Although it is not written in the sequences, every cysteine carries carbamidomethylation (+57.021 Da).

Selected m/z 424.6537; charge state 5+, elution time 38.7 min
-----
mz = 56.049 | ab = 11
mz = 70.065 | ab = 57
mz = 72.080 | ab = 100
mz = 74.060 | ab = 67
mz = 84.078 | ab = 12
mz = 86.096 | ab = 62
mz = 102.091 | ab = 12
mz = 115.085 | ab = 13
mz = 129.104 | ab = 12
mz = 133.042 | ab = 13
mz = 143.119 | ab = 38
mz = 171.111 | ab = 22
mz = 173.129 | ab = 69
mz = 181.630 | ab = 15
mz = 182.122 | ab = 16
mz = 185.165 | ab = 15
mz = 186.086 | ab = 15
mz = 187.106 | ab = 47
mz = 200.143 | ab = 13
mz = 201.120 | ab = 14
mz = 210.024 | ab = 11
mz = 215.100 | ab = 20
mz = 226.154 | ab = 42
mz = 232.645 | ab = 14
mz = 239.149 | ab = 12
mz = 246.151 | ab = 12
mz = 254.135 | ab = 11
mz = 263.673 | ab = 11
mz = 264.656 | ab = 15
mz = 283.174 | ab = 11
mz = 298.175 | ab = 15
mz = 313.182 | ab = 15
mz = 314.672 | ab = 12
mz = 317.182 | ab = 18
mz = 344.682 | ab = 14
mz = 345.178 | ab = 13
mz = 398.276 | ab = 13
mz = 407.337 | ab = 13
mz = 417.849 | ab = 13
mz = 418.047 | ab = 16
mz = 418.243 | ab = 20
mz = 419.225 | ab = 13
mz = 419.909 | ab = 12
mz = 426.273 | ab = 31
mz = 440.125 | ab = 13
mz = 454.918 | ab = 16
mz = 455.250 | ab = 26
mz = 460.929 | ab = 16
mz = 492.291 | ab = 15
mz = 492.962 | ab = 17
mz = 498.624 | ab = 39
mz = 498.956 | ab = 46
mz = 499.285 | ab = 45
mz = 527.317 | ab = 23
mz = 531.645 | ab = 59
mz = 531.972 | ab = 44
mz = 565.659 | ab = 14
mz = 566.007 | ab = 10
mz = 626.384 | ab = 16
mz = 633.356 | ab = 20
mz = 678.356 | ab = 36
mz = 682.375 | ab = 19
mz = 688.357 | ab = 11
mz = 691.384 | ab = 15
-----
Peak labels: 688.357 = y6, 344.682 = y6++, 418.243 = y12+++, 460.929 = y13+++, 498.624 = y14+++, 531.645 = y15+++, 226.154 = b2, 313.182 = b3, 426.273 = b4, 527.317 = b5, 626.384 = b6, 682.375 = y13-NH3++, 398.276 = a4, 283.174 = int(GPK), 298.175 = int(PSI), 70.065 = imm P, 72.080 = imm V, 74.060 = imm T, 86.096 = imm L/I, 498.956 = y14+++ isotope
Possible peptides:
1. KPSITVIQGPKPGKPTDLSR	good
Calculated monoisotopic mass: 2118.2161 Da; Precursor mass error: +7.5 ppm; Cleavages seen: 8 of 19; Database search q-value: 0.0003; Precursor neutral mass: 2118.232 Da; Residues whose order the peaks leave open: K1-P2, G9-K14, P15-R20

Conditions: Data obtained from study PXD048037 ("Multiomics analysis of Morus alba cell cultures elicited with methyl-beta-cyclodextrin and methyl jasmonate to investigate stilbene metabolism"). The sample was taken from Morus alba. Recorded for this sample: material: suspension culture cells; extract: total protein, phenol extraction, tryptic digest; time: 72 h. Proteolysis: trypsin. Data were collected with CID fragmentation on 6550 iFunnel Q-TOF LC/MS.